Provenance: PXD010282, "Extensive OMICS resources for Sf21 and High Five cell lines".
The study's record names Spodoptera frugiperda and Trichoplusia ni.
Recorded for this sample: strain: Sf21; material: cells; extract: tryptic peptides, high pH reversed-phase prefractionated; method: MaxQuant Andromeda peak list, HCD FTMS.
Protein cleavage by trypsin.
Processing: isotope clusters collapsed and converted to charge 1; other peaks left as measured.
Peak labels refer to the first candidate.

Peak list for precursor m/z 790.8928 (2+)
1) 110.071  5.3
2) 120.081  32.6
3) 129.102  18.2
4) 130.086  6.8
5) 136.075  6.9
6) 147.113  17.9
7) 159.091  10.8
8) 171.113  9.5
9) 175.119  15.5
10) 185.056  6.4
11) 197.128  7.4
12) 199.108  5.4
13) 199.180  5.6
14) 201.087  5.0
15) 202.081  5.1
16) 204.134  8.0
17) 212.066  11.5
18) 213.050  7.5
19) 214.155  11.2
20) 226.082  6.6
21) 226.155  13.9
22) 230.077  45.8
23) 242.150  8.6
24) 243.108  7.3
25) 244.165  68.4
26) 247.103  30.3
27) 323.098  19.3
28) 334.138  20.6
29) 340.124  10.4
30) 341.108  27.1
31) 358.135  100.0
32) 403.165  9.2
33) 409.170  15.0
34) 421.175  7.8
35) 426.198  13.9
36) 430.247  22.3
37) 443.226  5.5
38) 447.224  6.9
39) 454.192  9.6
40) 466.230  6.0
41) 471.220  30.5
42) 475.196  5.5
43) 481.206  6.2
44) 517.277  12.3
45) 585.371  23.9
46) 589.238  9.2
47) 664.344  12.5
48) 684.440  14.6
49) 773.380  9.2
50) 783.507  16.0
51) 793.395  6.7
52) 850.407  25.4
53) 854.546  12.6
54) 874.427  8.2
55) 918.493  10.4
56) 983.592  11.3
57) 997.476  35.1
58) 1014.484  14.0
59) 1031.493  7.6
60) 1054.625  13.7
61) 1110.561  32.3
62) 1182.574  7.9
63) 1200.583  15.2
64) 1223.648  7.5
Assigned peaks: 147.113 = y1 +K, 244.165 = y2 +P, 430.247 = y3 +W, 517.277 = y4 +S, 664.344 = y5 +F, 793.395 = y6 +E, 850.407 = y7 +G, 997.476 = y8 +F, 1110.561 = y9 +I, 1223.648 = y10 +I, 230.077 = b2 +DN, 358.135 = b3 +Q, 471.220 = b4 +I, 129.102 = y1-18, 130.086 = y1-17, 226.155 = y2-18, 212.066 = b2-18, 213.050 = b2-17, 340.124 = b3-18, 341.108 = b3-17, 454.192 = b4-17, 202.081 = a2, 443.226 = a4, 214.155 = int QI-28, 242.150 = int QI, 243.108 = int NQ, 334.138 = int FGE, 447.224 = int IFGE, 481.206 = int FGEF, 120.081 = imm(F), 159.091 = imm(W)
Suggested sequence: DNQIIFGEFSWPK (0.99)
Mods: none | Molecular formula: C75H105N17O21 | Monoisotopic mass: 1579.7671 Da | Mass error: +2.5 ppm | Explained intensity: 64% | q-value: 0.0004 | Neutral mass: 1579.771 Da | Order not fixed by the main ion series: D1-N2